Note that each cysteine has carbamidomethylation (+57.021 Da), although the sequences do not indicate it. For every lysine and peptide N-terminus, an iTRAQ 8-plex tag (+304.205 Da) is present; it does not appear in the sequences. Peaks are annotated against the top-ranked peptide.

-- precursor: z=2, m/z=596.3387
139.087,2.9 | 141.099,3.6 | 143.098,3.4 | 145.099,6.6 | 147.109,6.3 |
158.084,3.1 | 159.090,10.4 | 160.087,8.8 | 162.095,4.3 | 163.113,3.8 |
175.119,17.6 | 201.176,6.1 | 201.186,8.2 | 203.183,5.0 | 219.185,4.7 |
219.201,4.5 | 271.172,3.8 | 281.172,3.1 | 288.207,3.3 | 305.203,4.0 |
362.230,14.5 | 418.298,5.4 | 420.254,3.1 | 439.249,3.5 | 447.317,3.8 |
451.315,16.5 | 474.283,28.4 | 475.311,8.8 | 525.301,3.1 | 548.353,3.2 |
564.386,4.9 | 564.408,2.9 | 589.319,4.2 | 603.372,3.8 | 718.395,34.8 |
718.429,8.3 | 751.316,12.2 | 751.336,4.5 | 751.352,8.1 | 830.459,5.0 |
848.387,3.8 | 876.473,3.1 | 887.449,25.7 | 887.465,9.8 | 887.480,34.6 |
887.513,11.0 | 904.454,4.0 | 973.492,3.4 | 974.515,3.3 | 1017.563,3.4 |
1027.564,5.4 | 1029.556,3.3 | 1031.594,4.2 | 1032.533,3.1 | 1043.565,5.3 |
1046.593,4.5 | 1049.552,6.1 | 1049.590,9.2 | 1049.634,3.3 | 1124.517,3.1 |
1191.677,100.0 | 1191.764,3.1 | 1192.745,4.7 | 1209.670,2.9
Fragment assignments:
1191.677: precursor
718.395: b4
474.283: y3
887.449: b5-NH3
175.119: y1
362.230: b1
159.090: W immonium
475.311: b2
830.459: y6
589.319: y4
271.172: y2-NH3
447.317: a2
603.372: b3
1017.563: b6
288.207: y2
Best hit: GLQDWLR - confident
Organism: Mus musculus; Observed mass: 1190.663 Da; Stretches of unproven order: none

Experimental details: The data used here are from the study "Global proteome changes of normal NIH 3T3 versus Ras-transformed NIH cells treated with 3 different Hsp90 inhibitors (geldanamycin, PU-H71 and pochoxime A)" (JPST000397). Species: Mus musculus. The sample: material: cultured fibroblast cells; time: 24 h treatment; medium: DMEM with 10% fetal bovine serum; mixed in run: normal NIH-3T3 and Ras-transformed NIH-3T3 cells treated with vehicle (DMSO), geldanamycin, PU-H71 or pochoxime A. Digested with trypsin. Note that the instrument was TripleTOF 5600.